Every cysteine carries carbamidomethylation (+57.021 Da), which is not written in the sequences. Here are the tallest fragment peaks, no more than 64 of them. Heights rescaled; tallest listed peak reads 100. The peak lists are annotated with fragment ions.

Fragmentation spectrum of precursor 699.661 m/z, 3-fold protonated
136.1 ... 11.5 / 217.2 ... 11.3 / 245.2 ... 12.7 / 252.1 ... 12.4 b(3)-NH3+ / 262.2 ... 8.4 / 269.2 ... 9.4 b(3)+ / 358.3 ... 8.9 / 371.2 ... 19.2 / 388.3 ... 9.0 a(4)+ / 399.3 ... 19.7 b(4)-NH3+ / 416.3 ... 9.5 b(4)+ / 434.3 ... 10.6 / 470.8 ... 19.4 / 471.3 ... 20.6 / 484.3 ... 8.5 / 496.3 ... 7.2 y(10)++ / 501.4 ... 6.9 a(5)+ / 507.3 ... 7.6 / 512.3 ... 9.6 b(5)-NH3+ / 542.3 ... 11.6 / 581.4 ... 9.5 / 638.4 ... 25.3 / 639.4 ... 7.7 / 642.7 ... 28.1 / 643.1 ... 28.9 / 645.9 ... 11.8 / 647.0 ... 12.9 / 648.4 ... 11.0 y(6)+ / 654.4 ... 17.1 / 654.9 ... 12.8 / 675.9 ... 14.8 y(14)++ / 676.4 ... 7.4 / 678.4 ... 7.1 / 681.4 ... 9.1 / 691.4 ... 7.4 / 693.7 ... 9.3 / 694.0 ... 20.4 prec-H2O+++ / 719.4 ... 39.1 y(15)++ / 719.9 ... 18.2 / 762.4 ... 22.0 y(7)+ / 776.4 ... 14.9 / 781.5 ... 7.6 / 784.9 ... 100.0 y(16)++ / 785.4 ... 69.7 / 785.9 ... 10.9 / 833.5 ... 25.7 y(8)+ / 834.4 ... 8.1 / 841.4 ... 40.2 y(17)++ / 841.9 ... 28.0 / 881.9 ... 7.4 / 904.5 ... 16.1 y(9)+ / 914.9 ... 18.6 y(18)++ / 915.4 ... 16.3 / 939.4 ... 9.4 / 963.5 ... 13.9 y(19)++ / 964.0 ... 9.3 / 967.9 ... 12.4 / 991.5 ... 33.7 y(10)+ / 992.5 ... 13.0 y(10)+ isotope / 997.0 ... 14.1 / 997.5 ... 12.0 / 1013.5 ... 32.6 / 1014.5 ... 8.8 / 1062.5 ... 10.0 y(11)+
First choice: NGPFIMSSNSASAANGNDSKK
Confidence: almost certain
Alternative assignments: -
PTMs: none | Explained intensity: 43% | Protein match: Polypyrimidine tract-binding protein 1 (PTBP1, P26599) | Position in protein: 26-46 | Observed mass: 2095.961 Da | Specificity: one end was not made by the enzyme | Residues whose order the peaks leave open: N1-G2, S8-S10, G16-K21

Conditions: Organism of origin: Homo sapiens. Proteolysis: trypsin. Measured on Orbitrap Fusion Lumos (HCD). Low-resolution MS/MS; allow 0.5 m/z on fragment masses.